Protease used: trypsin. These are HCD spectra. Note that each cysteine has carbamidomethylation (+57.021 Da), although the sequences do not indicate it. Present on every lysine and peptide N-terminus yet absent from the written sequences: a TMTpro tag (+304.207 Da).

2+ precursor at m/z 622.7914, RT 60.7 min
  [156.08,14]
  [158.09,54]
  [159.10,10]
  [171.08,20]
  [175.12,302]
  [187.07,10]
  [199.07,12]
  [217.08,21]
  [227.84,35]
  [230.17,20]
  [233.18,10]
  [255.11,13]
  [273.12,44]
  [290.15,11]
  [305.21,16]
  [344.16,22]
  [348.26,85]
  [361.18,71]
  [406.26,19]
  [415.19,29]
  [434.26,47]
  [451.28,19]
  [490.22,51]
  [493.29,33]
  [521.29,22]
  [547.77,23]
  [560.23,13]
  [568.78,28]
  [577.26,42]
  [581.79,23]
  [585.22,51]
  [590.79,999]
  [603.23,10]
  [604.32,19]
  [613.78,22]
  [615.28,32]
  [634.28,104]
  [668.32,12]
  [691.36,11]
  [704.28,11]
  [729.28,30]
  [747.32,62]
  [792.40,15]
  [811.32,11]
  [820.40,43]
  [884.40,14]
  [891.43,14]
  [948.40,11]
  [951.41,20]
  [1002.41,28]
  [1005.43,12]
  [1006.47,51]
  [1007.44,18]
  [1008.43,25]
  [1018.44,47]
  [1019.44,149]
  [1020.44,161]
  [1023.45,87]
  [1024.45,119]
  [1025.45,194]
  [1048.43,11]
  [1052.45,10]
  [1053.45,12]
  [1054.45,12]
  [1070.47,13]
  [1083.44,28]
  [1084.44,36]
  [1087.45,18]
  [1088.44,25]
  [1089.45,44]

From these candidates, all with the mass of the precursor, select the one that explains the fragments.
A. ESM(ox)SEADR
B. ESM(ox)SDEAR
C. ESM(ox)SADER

Selected: A, ESM(ox)SEADR.

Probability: 99%
Assigned peaks:
* 158.09 = y1-17
* 175.12 = y1
* 273.12 = y2-17
* 290.15 = y2
* 305.21 = tag ion
* 344.16 = y3-17
* 361.18 = y3
* 406.26 = a1
* 434.26 = b1
* 490.22 = y4
* 493.29 = a2
* 521.29 = b2
* 560.23 = y5-17
* 577.26 = y5
* 590.79 = precursor-64^2
* 604.32 = b3-64
* 613.78 = precursor-18^2
* 668.32 = b3
* 691.36 = b4-64
* 747.32 = y7-64
* 811.32 = y7
* 820.40 = b5-64
* 884.40 = b5
* 891.43 = b6-64
* 1006.47 = b7-64
* 1052.45 = b7-18
* 1053.45 = b7-18 13C
* 1054.45 = b7-18 13C2
* 1070.47 = b7